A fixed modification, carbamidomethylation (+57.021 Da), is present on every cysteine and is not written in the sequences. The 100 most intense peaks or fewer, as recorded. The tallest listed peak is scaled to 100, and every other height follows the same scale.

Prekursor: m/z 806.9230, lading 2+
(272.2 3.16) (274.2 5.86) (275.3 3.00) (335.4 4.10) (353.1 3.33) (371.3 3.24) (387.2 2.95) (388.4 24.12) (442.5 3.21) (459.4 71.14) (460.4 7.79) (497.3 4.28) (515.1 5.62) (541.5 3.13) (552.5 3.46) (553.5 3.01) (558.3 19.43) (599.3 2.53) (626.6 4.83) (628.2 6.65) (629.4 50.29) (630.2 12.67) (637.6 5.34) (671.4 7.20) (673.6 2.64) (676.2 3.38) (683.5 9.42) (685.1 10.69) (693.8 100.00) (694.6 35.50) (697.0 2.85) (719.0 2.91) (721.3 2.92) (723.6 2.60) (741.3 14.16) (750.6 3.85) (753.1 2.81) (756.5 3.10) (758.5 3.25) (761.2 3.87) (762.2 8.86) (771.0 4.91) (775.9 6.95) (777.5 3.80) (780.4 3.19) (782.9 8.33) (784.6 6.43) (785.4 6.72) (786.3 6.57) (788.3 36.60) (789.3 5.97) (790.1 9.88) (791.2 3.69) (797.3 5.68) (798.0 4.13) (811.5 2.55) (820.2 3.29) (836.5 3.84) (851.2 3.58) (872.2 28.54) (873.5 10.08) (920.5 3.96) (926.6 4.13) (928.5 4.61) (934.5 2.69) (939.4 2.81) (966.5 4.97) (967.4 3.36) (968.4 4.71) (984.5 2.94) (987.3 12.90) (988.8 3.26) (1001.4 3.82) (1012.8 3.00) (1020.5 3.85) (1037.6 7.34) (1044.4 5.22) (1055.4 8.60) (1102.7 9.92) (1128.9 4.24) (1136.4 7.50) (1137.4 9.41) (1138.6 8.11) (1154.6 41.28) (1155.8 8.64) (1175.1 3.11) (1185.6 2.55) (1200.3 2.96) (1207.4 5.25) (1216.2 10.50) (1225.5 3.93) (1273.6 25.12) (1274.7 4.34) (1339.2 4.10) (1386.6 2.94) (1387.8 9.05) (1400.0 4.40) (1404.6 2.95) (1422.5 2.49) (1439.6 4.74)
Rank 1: IIIGNDDGWAVANVR - 99%
Modifications: none | Theoretical neutral mass: 1611.8369 Da | Matched intensity: 56% | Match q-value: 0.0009
Peak annotations: y2 at 274.2, y3-NH3 at 371.3, y3 at 388.4, y4 at 459.4, y4 13C at 460.4, y5 at 558.3, y6 at 629.4, y6 13C at 630.2, y13-H2O++ at 685.1, y13++ at 693.8, b7 at 741.3, b8-H2O at 780.4, y8 at 872.2, b9-H2O at 966.5, b9 at 984.5, y9 at 987.3, b10-H2O at 1037.6, b10 at 1055.4, y10 at 1102.7, b11-NH3 at 1137.4, b11-NH3 13C at 1138.6, b11 at 1154.6, b11 13C at 1155.8, b12 at 1225.5, y12 at 1273.6, y12 13C at 1274.7, y13 at 1386.6

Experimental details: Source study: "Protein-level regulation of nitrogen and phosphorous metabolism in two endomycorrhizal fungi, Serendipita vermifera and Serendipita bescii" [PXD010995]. Species: Serendipita vermifera MAFF 305830. Fungal material lysed in SDS buffer, proteins TCA-precipitated, denatured, reduced and trypsin-digested; peptides analysed by two-dimensional LC-MS/MS on an LTQ Orbitrap. Sample details: method: 2D LC-MS/MS, LTQ Orbitrap. Peptides were produced with trypsin as the protease. Fragment tolerance: 0.5 m/z.